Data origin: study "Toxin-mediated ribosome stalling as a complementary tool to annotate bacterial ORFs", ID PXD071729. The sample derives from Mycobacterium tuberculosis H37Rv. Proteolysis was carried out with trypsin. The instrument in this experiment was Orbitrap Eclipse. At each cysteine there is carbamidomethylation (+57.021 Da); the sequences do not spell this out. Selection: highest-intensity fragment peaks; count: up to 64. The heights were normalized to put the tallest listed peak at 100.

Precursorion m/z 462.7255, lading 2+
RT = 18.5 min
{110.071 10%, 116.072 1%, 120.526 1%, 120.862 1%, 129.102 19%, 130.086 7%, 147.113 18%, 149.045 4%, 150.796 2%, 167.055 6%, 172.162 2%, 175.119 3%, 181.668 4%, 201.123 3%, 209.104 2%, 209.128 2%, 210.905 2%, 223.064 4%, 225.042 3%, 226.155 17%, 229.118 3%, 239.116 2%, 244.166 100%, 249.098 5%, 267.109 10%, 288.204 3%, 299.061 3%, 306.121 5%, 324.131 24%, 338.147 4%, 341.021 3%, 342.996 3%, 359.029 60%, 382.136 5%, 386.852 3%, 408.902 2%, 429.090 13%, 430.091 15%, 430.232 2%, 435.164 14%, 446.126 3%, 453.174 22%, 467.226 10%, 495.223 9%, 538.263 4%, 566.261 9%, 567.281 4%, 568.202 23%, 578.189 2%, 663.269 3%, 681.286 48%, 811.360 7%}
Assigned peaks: {"y1 +K": 147.113, "y2 +P": 244.166, "y4 +AD": 430.232, "y7 +DEH": 811.360, "b2 +ID": 229.118, "b4 +EH": 495.223, "b5 +A": 566.261, "b6 +D": 681.286, "y1-18": 129.102, "y1-17": 130.086, "y2-18": 226.155, "b6-18": 663.269, "a2": 201.123, "a4": 467.226, "a5": 538.263, "internal-HA": 209.104, "internal-EH-28": 239.116, "internal-EH-18": 249.098, "internal-EH": 267.109, "internal-HAD": 324.131, "internal-EHA": 338.147, "internal-DEH": 382.136, "internal-DEHA": 453.174, "immonium H": 110.071}
Candidate sequences:
1. IDEHADPK (very strong, 99%)
PTMs: none | Mass error: +1.7 ppm | Intensity explained: 64% | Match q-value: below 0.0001 | Stretches of unproven order: E3-H4